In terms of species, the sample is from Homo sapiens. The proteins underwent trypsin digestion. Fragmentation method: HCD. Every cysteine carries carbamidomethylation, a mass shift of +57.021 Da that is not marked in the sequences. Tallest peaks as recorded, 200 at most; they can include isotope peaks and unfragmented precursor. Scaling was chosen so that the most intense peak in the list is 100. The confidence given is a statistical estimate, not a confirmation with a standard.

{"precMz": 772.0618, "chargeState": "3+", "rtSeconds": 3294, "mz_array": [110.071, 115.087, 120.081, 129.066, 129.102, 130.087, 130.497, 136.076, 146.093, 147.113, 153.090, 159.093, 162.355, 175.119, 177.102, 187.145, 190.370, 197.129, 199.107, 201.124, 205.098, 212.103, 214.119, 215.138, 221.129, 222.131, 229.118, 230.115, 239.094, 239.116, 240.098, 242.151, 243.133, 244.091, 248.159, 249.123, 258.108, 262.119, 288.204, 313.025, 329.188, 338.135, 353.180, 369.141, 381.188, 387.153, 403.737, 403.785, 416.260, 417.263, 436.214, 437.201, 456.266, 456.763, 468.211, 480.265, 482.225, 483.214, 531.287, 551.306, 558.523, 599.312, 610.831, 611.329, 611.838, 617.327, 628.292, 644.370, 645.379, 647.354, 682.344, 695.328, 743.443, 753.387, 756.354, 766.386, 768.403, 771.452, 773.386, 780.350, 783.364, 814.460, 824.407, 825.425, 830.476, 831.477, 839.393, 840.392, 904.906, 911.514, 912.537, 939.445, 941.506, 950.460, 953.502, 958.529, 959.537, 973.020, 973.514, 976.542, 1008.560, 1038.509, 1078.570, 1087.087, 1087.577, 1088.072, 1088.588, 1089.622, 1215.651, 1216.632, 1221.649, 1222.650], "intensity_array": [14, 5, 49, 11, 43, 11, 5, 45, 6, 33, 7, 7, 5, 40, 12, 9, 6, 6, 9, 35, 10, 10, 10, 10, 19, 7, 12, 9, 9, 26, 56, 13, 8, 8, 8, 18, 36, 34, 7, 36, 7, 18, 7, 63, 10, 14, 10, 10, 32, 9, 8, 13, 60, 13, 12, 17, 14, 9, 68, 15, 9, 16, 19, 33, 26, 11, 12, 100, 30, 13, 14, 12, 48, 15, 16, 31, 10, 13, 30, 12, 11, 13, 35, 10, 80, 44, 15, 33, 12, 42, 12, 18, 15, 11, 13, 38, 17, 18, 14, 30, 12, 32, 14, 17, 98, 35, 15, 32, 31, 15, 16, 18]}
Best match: EQELQQTLQQEQSVLDQLR via the M+1 peak
Chance of being right: 0.90
Share of listed intensity explained: 40%
Bonds covered: 14 of 18
Precursor neutral mass: 2313.164 Da (M+1 peak)
Order not fixed by the main ion series: E1-Q2, L4-Q5, T7-Q9
Ion assignments: 175.119 [y1+], 288.204 [y2+], 416.260 [y3+], 531.287 [y4+], 644.370 [y5+], 743.443 [y6+], 830.476 [y7+], 958.529 [y8+], 1087.577 [y9+], 1215.651 [y10+], 258.108 [b2+], 387.153 [b3+], 628.292 [b5+], 756.354 [b6+], 941.506 [y8-NH3+], 599.312 [y10-H2O++], 240.098 [b2-H2O+], 369.141 [b3-H2O+], 482.225 [b4-H2O+], 483.214 [b4-NH3+], 839.393 [b7-H2O+], 230.115 [a2+], 417.263 [y3+ M+1], 645.379 [y5+ M+1], 831.477 [y7+ M+1], 840.392 [b7-H2O+ M+1], 959.537 [y8+ M+1], 1088.588 [y9+ M+1]